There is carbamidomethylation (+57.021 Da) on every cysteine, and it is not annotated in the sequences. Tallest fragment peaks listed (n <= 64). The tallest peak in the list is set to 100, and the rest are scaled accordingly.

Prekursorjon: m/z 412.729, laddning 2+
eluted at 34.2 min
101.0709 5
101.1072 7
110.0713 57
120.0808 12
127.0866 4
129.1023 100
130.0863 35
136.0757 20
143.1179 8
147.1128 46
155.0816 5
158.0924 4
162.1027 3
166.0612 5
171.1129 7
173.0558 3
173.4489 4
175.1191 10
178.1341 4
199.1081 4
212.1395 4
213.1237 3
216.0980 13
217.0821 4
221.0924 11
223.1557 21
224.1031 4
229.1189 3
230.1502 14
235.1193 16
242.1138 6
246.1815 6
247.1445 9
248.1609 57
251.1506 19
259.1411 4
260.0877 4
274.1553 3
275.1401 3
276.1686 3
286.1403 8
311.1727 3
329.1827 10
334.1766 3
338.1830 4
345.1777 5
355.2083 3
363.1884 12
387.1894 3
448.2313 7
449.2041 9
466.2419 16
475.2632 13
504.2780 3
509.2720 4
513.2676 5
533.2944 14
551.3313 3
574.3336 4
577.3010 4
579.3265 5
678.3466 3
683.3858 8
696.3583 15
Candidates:
- KYGLDTK | 0.99
Mods: none; Molecular formula: C37H61N9O12; Explained intensity: 51%; Backbone bonds with an ion: 5 of 6; Protein match: Sigma-54 interaction domain protein (atoC, D5RBS7); Location: 455-461; Protein's organism: Fusobacterium nucleatum; Measured neutral mass: 823.443 Da; Order not shown by the fragments: G3-L4
Peak labels: 129.1023 [y1-H2O], 248.1609 [y2], 147.1128 [y1], 130.0863 [y1-NH3], 136.0757 [imm. Y], 696.3583 [y6], 230.1502 [y2-H2O], 533.2944 [y5], 363.1884 [y3], 449.2041 [internal-YGLD], 286.1403 [internal-GLD], 101.1072 [a1], 345.1777 [y3-H2O], 577.3010 [b5], 678.3466 [b6], 387.1894 [internal-GLDT], 334.1766 [internal-YGL], 275.1401 [b2-NH3], 274.1553 [b2-H2O]

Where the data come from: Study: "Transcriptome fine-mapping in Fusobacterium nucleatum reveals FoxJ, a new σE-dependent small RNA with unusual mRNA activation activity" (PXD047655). Source organism: Fusobacterium nucleatum subsp. nucleatum ATCC 23726. The peptides result from digestion with trypsin. Mass spectrometer Orbitrap Fusion, fragmentation HCD.